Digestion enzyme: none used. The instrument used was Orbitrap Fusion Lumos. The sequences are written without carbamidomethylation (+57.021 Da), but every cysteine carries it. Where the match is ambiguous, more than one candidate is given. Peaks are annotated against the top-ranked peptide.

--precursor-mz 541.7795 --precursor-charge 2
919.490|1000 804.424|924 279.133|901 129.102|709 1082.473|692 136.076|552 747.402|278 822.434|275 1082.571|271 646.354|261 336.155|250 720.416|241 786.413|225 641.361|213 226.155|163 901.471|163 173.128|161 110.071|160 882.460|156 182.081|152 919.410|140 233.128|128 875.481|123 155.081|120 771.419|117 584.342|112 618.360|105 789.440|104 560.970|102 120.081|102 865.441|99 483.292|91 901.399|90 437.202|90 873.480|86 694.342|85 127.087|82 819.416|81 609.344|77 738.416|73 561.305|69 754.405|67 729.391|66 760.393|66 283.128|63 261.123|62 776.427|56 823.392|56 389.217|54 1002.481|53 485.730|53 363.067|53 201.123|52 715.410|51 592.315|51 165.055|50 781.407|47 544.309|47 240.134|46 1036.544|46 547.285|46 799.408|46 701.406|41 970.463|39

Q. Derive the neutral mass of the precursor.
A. That works out to 1081.544 Da: (m/z − 1.00728) × 2.

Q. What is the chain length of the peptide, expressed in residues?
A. Residues: 10.

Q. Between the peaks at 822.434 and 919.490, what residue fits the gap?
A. Peak-to-peak difference 97.056; matches proline (P), residue mass 97.053.

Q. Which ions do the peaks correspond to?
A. y1 +Y = 182.08 | y2 +P = 279.13 | y3 +G = 336.16 | y4 +T = 437.20 | y7 +TGV = 694.34 | y8 +K = 822.43 | y9 +P = 919.49 | b2 +YP = 261.12 | b3 +K = 389.22 | b5 +TG = 547.29 | b6 +V = 646.35 | b7 +T = 747.40 | b8 +G = 804.42 | b9 +P = 901.47 | b7-H2O = 729.39 | b8-H2O = 786.41 | a2 = 233.13 | a6 = 618.36 | a8 = 776.43 | a9 = 873.48 | int(GP-CO) = 127.09 | int(GP) = 155.08 | int(VT-CO) = 173.13 | int(VT) = 201.12 | int(PK) = 226.16 | int(PKTGV) = 483.29 | int(PKTGVT) = 584.34 | imm(Y) = 136.08

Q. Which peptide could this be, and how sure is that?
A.
- YPKTGVTGPY (0.99)

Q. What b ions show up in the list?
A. b2, b3, b5, b6, b7, b8 and b9.

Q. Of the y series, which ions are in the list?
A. y1, y2, y3, y4, y7, y8 and y9.

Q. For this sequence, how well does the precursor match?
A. m/z (calc) = 541.7795; error = 0.0 ppm.